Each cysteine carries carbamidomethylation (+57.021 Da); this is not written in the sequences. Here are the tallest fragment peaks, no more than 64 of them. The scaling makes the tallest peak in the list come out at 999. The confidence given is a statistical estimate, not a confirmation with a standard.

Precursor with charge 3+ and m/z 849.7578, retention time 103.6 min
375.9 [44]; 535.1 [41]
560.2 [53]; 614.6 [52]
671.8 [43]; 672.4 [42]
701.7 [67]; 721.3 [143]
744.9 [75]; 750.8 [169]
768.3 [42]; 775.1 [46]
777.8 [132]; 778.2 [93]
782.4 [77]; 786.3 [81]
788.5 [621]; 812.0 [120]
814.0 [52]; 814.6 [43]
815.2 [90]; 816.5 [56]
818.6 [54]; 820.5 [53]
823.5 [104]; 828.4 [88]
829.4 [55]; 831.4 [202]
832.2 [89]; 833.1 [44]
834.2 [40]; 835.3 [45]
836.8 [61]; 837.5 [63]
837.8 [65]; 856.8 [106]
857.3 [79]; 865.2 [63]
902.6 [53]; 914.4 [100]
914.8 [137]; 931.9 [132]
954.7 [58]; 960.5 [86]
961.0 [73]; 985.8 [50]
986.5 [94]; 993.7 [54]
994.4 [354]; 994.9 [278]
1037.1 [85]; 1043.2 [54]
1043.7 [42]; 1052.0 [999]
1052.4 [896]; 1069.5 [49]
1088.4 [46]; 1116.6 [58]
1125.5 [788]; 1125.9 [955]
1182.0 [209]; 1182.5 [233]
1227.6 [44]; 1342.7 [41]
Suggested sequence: LALFDCDGTLVDSAGLIHETMLR
Confidence: 0.99
Modifications: only the fixed ones | Mass error: +0.3 ppm | Bond coverage: 13 of 22 | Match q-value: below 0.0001 | Observed mass: 2546.252 Da | Stretches of unproven order: L1-A2, S13-A14, G15-I17, H18-R23
Identified fragments:
375.9 [44] = none; 535.1 [41] = none
560.2 [53] = b5; 614.6 [52] = y11++
671.8 [43] = y12++; 672.4 [42] = none
701.7 [67] = none; 721.3 [143] = y13++
744.9 [75] = none; 750.8 [169] = y20+++
768.3 [42] = none; 775.1 [46] = none
777.8 [132] = y14++; 778.2 [93] = none
782.4 [77] = none; 786.3 [81] = y6
788.5 [621] = y21+++; 812.0 [120] = none
814.0 [52] = none; 814.6 [43] = none
815.2 [90] = none; 816.5 [56] = none
818.6 [54] = none; 820.5 [53] = none
823.5 [104] = none; 828.4 [88] = y15++
829.4 [55] = none; 831.4 [202] = none
832.2 [89] = none; 833.1 [44] = none
834.2 [40] = none; 835.3 [45] = b7
836.8 [61] = none; 837.5 [63] = none
837.8 [65] = none; 856.8 [106] = y16++
857.3 [79] = none; 865.2 [63] = none
902.6 [53] = none; 914.4 [100] = none
914.8 [137] = y17++; 931.9 [132] = none
954.7 [58] = none; 960.5 [86] = none
961.0 [73] = none; 985.8 [50] = none
986.5 [94] = none; 993.7 [54] = none
994.4 [354] = y18++; 994.9 [278] = none
1037.1 [85] = none; 1043.2 [54] = none
1043.7 [42] = none; 1052.0 [999] = y19++
1052.4 [896] = none; 1069.5 [49] = y9
1088.4 [46] = b10-H2O; 1116.6 [58] = none
1125.5 [788] = none; 1125.9 [955] = y20++
1182.0 [209] = none; 1182.5 [233] = y21++
1227.6 [44] = y11; 1342.7 [41] = y12

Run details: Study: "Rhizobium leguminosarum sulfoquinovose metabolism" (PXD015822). Sample from Rhizobium cf. leguminosarum. Sample details: material: whole cell lysate; treatment: sulfoquinovose. Protease used: trypsin. Fragmentation: CID; instrument: LTQ Orbitrap Elite. Expect fragment mass errors of up to 0.5 m/z.